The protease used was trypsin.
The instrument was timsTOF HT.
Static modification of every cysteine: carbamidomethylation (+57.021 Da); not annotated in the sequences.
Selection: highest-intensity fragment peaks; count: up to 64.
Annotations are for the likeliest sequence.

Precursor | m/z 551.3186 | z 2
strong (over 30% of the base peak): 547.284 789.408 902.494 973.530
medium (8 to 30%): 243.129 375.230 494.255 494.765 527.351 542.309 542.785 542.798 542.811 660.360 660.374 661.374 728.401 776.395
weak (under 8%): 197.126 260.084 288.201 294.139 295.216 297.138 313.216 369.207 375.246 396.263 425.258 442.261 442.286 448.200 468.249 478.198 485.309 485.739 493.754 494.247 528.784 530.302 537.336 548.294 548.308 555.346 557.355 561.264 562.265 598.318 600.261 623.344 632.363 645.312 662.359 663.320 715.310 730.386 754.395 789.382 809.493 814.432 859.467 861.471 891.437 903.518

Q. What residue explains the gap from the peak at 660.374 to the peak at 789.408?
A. Delta = 129.034; match: glutamate (E) (residue mass 129.043).

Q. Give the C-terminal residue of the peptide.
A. The residue is arginine (R).

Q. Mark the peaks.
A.
  288.201 y2
  375.230 y3
  547.284 y5
  660.374 y6
  789.408 y7
  902.494 y8
  973.530 y9
  442.261 b4
  555.346 b5
  814.432 b8
  295.216 b3-18
  537.336 b5-18
  527.351 a5
  542.309 parent-18^2+
  542.798 parent-17^2+

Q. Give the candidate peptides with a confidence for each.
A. KAIEIGDSLR (prob. 99%)

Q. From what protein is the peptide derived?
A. Exosome complex component Rrp42 (NEF87_002549, A0ABY6HUP0), residues 252 to 261.